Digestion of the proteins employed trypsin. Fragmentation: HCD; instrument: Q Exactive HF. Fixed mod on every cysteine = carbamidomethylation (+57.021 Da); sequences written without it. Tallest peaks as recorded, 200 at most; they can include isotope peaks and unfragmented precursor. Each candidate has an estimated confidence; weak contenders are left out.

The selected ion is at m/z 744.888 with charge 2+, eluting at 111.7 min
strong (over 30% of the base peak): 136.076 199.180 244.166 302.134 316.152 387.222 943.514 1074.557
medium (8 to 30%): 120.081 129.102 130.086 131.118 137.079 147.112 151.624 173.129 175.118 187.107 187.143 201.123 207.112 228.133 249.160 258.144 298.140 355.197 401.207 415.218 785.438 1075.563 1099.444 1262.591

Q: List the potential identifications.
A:
#1 LSDVMSAIELGEPK - confident, 99%

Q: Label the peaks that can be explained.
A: 129.102 y1-H2O; 130.086 y1-NH3; 147.112 y1; 173.129 a2; 201.123 b2; 244.166 y2; 298.140 b3-H2O; 302.134 internal SDV; 316.152 b3; 355.197 y3-H2O; 387.222 a4; 401.207 internal SAIE; 415.218 b4; 785.438 y7; 943.514 y9; 1074.557 y10; 1075.563 y10 M+1

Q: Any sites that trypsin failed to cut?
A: None were missed.

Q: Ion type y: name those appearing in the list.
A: y1, y2, y7, y9 and y10.